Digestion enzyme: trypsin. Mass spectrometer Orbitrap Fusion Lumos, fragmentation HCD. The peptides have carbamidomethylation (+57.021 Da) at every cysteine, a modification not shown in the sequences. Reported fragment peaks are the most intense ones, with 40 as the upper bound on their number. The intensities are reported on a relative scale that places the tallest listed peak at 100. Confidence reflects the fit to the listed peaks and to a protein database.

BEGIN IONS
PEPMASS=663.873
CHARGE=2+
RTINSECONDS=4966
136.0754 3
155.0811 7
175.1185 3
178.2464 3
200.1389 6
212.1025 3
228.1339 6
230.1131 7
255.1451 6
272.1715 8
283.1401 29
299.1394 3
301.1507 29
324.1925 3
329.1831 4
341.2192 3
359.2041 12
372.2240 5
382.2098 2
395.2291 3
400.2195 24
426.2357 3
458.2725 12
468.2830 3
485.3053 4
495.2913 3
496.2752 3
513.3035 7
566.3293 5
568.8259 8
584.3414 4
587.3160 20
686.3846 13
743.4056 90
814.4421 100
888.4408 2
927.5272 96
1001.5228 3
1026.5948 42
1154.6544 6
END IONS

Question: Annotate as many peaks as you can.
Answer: y(1) +R (175.1185) | y(2) +P (272.1715) | y(3) +S (359.2041) | y(4) +V (458.2725) | y(5) +E (587.3160) | y(6) +V (686.3846) | y(7) +G (743.4056) | y(8) +A (814.4421) | y(9) +L (927.5272) | y(10) +V (1026.5948) | y(11) +Q (1154.6544) | b(3) +ATQ (301.1507) | b(4) +V (400.2195) | b(5) +L (513.3035) | b(6) +A (584.3414) | y(2)-NH3 (255.1451) | y(11)-H2O++ (568.8259) | b(2)-H2O (155.0811) | b(3)-H2O (283.1401) | b(4)-H2O (382.2098) | b(5)-H2O (495.2913) | b(5)-NH3 (496.2752) | b(6)-H2O (566.3293) | a(4) (372.2240) | a(5) (485.3053) | internal-QV-CO (200.1389) | internal-TQ-H2O (212.1025) | internal-QV (228.1339) | internal-TQ (230.1131) | internal-TQV (329.1831) | internal-QVL (341.2192)

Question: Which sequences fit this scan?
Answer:
1. ATQVLAGVEVSPR (confident)

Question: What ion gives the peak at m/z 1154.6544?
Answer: The signal at m/z 1154.6544 corresponds to y(11), namely the last 11 residues (QVLAGVEVSPR), charge 1+.

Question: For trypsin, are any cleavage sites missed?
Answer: None.

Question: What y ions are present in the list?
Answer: y1, y2, y3, y4, y5, y6, y7, y8, y9, y10 and y11.

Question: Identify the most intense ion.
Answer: Peak at m/z 814.4421, assigned y(8): the last 8 residues (AGVEVSPR), charge 1+.